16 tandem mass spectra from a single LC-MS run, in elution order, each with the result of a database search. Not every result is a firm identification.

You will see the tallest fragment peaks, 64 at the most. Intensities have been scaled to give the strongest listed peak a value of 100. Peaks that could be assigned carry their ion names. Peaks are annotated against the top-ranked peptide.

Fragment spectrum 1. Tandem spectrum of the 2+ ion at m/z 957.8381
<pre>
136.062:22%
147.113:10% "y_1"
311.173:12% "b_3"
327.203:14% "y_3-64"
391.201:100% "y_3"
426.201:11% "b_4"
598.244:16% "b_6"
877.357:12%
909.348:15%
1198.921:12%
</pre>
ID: [Gln->pyro-Glu]-QKADGDDS[Phospho]DDDNNAPM[Oxidation]K
Conf.: fairly confident, 90%
Modified residues: cyclisation to pyroglutamate on the N-terminus, phosphorylation on S8 and oxidation on M16 | Calculated monoisotopic mass: 1913.6622 Da | Cleavages seen: 5 of 16 | Source protein: 26S rRNA (cytosine-C(5))-methyltransferase nsun-1 (nsun-1, Q9TYV5) | Neutral mass: 1913.662 Da

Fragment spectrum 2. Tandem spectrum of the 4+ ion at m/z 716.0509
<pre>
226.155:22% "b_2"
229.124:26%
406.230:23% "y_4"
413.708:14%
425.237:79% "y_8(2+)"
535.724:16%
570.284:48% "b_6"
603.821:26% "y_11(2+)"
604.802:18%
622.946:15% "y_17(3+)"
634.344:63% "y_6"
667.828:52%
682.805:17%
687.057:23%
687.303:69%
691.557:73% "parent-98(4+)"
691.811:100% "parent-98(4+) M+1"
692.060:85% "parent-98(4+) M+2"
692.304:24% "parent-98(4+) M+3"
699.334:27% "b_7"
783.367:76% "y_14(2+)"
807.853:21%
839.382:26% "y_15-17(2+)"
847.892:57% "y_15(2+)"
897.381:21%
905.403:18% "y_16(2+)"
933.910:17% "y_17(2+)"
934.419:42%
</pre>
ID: KPGGTEET[Phospho]DGDEDEDNKDSKVESTAK
Conf.: fairly confident, 85%
Could also be: KPGGT[Phospho]EETDGDEDEDNKDSKVESTAK [doubtful, 5%]
These differ only in where the modification sits.
Modified residues: phosphorylation on T8 | Calculated monoisotopic mass: 2860.1771 Da | Cleavages seen: 11 of 25 | Source protein: Piezo-type mechanosensitive ion channel component 1 (pezo-1, A0A061ACU2) | Neutral mass: 2860.174 Da

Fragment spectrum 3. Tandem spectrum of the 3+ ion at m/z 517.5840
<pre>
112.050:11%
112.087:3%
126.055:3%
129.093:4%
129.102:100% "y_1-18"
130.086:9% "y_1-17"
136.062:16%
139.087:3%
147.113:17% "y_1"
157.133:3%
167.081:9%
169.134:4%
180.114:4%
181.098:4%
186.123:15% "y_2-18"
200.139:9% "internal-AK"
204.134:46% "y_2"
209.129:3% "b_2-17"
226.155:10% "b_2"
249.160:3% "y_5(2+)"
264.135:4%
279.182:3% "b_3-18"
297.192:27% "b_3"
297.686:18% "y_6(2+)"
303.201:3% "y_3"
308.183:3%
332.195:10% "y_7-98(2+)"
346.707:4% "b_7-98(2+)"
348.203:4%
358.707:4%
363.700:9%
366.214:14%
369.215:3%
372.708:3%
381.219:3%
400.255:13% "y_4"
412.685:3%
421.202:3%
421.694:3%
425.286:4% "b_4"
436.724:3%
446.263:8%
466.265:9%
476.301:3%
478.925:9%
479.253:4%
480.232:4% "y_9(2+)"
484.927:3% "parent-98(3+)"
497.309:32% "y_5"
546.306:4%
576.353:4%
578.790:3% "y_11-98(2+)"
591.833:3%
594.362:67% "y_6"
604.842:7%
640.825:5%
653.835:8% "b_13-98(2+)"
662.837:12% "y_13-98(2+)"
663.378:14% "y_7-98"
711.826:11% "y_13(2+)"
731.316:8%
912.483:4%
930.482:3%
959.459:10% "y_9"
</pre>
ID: KPAKS[Phospho]PTS[Phospho]PPPVGK
Conf.: confident, 99%
Modified residues: phosphorylation on S5 and phosphorylation on S8 | Calculated monoisotopic mass: 1549.7307 Da | Cleavages seen: 11 of 13 | Source protein: DH domain-containing protein (unc-73, H2KYM2) | Neutral mass: 1549.730 Da

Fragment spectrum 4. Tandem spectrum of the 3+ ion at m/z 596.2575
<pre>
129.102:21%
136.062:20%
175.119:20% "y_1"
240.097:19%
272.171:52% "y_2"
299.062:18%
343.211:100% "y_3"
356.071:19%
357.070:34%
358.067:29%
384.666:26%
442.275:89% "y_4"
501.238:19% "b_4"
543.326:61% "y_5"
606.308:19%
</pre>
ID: RTENSSES[Phospho]SGETVAPR
Conf.: doubtful, 25%
Could also be: RTENS[Phospho]SESSGETVAPR [doubtful, 20%]; RTENSSESS[Phospho]GETVAPR [doubtful, 20%]; RTENSS[Phospho]ESSGETVAPR [doubtful, 20%]
These differ only in where the modification sits.
Source protein: Nuclear pore complex protein npp-16 (npp-16, Q7K6X4) | Neutral mass: 1785.751 Da

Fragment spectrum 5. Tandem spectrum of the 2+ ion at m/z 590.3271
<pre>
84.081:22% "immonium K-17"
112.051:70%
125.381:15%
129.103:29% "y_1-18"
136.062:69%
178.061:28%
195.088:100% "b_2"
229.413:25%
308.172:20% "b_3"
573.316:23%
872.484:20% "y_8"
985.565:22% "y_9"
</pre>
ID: GHLGKNPSLEK
Conf.: fairly confident, 90%
Modified residues: none | Calculated monoisotopic mass: 1178.6408 Da | Cleavages seen: 2 of 10 | Source protein: Large ribosomal subunit protein uL10 (rplp-0, Q93572) | Neutral mass: 1178.640 Da

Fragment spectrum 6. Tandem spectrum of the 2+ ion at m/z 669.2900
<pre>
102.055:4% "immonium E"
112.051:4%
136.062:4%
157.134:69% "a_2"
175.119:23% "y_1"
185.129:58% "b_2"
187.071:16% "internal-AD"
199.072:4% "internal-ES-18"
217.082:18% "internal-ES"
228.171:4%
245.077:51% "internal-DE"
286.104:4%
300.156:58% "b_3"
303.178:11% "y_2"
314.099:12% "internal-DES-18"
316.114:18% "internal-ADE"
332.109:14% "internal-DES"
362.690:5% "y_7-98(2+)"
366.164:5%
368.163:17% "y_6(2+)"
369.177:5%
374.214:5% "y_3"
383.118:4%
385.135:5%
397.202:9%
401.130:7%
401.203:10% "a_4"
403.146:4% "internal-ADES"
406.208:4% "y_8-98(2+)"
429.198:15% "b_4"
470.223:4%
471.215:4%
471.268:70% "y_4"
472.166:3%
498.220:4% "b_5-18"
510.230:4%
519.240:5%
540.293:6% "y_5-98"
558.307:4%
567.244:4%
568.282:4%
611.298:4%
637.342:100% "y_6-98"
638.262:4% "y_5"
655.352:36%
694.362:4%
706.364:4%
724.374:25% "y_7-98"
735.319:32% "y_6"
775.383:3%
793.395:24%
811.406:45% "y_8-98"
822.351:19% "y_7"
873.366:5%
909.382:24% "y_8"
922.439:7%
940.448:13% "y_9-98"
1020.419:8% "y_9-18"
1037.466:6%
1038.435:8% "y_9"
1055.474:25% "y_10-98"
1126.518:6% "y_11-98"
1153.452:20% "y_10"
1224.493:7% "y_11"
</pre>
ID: LADESSPS[Phospho]PAQR
Conf.: confident, 98%
Modified residues: phosphorylation on S8 | Calculated monoisotopic mass: 1336.5660 Da | Cleavages seen: 11 of 11 | Source protein: AO13 ankyrin (unc-44, Q17343) | Neutral mass: 1336.565 Da

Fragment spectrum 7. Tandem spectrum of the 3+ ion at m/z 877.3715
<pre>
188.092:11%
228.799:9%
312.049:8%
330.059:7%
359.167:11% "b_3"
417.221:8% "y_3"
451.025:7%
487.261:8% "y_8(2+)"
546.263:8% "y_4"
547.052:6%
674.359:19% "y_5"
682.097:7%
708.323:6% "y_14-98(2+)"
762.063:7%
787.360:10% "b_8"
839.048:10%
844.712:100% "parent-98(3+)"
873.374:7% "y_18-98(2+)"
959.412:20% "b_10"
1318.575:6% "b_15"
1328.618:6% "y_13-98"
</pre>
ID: RSDVGANSGDGTSGGGS[Phospho]DDAIKENQR
Conf.: tentative, 55%
Could also be: RSDVGANSGDGTS[Phospho]GGGSDDAIKENQR [doubtful, 25%]; RSDVGANSGDGT[Phospho]SGGGSDDAIKENQR [doubtful, 10%]
These differ only in where the modification sits.
Source protein: Arf-GAP with ANK repeat and PH domain-containing protein cnt-2 (cnt-2, Q9XX14) | Neutral mass: 2629.093 Da

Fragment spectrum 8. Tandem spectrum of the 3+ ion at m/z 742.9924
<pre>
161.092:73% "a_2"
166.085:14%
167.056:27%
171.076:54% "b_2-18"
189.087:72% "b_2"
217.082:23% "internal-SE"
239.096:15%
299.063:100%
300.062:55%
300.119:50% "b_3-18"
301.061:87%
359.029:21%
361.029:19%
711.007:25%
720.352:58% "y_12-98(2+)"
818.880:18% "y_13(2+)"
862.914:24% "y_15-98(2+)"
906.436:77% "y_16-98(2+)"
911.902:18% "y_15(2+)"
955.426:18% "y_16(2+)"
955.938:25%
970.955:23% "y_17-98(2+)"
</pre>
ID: TSESGEVTEEDRPPS[Phospho]RNTR
Conf.: tentative, 50%
Could also be: TSESGEVTEEDRPPSRNT[Phospho]R [doubtful, 25%]; TSESGEVT[Phospho]EEDRPPSRNTR [doubtful, 15%]
These differ only in where the modification sits.
Source protein: Protein mel-28 (mel-28, Q18508) | Neutral mass: 2225.955 Da

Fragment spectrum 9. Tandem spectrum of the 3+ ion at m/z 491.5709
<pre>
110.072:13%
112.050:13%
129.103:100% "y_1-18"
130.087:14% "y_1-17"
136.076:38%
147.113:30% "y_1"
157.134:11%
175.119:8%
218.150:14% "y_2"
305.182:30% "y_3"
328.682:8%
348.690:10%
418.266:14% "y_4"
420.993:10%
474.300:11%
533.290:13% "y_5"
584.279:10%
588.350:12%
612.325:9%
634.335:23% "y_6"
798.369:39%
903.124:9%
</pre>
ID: KTLNQS[Phospho]STDLSAK
Conf.: tentative, 50%
Could also be: KTLNQSS[Phospho]TDLSAK [doubtful, 25%]; KT[Phospho]LNQSSTDLSAK [doubtful, 25%]
These differ only in where the modification sits.
Source protein: Eukaryotic elongation factor 2 kinase (efk-1, O01991) | Neutral mass: 1471.691 Da

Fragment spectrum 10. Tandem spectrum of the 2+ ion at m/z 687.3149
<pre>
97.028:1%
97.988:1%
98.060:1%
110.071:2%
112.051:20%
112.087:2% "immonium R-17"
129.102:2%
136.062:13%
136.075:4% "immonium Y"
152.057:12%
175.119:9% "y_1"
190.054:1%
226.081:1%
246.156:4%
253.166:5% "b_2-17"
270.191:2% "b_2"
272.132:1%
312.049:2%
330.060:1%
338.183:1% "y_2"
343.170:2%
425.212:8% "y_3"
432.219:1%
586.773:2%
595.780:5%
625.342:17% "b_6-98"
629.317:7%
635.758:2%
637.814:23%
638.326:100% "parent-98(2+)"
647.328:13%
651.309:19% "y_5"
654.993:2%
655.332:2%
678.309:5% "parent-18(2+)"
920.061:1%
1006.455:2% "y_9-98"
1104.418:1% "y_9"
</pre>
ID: IRTGQS[Phospho]PESYR
Conf.: fairly confident, 95%
Could also be: IRT[Phospho]GQSPESYR [doubtful, 5%]
These differ only in where the modification sits.
Modified residues: phosphorylation on S6 | Calculated monoisotopic mass: 1372.6136 Da | Cleavages seen: 5 of 10 | Source protein: Serine-rich adhesin for platelets (CELE_H11E01.3, A0A5E4LZG5) | Neutral mass: 1372.615 Da

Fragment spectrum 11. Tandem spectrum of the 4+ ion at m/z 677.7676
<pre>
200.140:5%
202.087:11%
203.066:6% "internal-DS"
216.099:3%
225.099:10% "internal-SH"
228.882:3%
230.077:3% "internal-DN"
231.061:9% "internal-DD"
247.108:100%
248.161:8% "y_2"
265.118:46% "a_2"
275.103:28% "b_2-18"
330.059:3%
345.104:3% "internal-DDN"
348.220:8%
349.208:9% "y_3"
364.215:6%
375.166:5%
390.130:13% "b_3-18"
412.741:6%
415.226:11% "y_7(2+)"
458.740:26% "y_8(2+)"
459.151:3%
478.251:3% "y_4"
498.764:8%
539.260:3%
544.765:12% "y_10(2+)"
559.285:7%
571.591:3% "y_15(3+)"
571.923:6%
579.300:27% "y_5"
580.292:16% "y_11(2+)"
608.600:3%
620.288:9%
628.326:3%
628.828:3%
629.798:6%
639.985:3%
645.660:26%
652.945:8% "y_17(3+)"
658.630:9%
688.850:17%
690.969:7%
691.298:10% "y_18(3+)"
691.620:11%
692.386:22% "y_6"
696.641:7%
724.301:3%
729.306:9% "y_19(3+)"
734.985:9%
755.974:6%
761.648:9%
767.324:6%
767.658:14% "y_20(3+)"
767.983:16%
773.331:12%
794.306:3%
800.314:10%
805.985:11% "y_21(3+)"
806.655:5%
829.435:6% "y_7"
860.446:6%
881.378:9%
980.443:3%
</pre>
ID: EYDDNDDETRS[Phospho]EAGDSHITETTK
Conf.: tentative, 60%
Could also be: EYDDNDDET[Phospho]RSEAGDSHITETTK [tentative, 40%]
These differ only in where the modification sits.
Source protein: AO13 ankyrin (unc-44, Q17343) | Neutral mass: 2707.041 Da

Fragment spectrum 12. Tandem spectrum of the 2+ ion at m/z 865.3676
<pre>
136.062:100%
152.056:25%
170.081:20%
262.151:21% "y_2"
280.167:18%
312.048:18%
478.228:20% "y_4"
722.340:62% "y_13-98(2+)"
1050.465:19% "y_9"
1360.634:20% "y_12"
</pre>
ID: TST[Phospho]PVNEEVSQSESR
Conf.: leaning, 75%
Could also be: TS[Phospho]TPVNEEVSQSESR [doubtful, 5%]; T[Phospho]STPVNEEVSQSESR [doubtful, 5%]
These differ only in where the modification sits.
Source protein: Twitchin (unc-22, Q23551) | Neutral mass: 1728.721 Da

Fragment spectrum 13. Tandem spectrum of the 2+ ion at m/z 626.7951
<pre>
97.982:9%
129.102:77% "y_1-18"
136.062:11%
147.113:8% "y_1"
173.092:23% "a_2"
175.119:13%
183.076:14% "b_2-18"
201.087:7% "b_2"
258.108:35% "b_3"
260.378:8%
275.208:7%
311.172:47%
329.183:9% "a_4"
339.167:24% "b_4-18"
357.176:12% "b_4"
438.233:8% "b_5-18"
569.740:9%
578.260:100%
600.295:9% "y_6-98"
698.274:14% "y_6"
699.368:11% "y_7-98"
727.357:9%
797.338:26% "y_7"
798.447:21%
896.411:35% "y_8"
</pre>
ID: EAGVVVTDS[Phospho]PAK
Conf.: leaning, 80%
Could also be: EAGVVVT[Phospho]DSPAK [doubtful, 15%]
These differ only in where the modification sits.
Source protein: Succinate--CoA ligase [ADP/GDP-forming] subunit alpha, mitochondrial (sucl-1, P53596) | Neutral mass: 1251.576 Da

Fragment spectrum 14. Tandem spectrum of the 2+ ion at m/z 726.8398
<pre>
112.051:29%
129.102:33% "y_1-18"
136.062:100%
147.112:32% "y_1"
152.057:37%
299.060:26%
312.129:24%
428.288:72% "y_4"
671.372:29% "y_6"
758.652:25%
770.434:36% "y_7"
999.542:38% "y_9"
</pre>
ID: TS[Phospho]NATQVDQPLAK
Conf.: tentative, 60%
Could also be: T[Phospho]SNATQVDQPLAK [doubtful, 25%]
These differ only in where the modification sits.
Source protein: adenylate cyclase (acy-1, Q19523) | Neutral mass: 1451.665 Da

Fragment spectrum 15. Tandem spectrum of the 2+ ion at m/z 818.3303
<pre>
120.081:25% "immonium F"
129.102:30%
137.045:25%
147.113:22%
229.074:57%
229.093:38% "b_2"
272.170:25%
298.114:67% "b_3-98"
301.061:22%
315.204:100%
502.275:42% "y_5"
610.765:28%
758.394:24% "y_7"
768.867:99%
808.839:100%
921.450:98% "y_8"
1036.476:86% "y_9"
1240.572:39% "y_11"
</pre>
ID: NNS[Phospho]GFDYQQAQGAR
Conf.: fairly confident, 90%
Modified residues: phosphorylation on S3 | Calculated monoisotopic mass: 1634.6475 Da | Cleavages seen: 6 of 13 | Source protein: RRM domain-containing protein (sqd-1, Q4W5P0) | Neutral mass: 1634.646 Da

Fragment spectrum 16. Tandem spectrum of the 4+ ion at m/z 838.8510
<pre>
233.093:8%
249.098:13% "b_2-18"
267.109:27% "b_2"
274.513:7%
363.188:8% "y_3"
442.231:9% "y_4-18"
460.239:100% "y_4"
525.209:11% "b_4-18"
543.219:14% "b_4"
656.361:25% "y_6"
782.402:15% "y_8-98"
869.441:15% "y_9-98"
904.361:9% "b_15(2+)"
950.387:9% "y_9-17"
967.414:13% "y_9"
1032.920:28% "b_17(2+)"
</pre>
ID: EHFEPEDDQEHVVESQEYSASGS[Phospho]PVPSEK
Conf.: fairly confident, 90%
Modified residues: phosphorylation on S23 | Calculated monoisotopic mass: 3351.3729 Da | Cleavages seen: 8 of 28 | Source protein: AO13 ankyrin (unc-44, Q17343) | Neutral mass: 3351.375 Da

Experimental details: Organism(s): Caenorhabditis elegans. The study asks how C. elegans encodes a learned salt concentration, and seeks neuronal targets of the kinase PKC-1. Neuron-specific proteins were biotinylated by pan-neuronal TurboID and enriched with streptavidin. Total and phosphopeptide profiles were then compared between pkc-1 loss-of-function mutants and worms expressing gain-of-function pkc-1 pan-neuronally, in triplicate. The sample: material: whole animals, neuronal proteins labelled by TurboID; genotype: pkc-1(nj3) loss of function; pan-neuronal TurboID; time: young adult; extract: streptavidin-enriched proteins, phosphopeptides. Cleavage enzyme: trypsin. Instrument used: Q Exactive HF. Fragmentation used: HCD.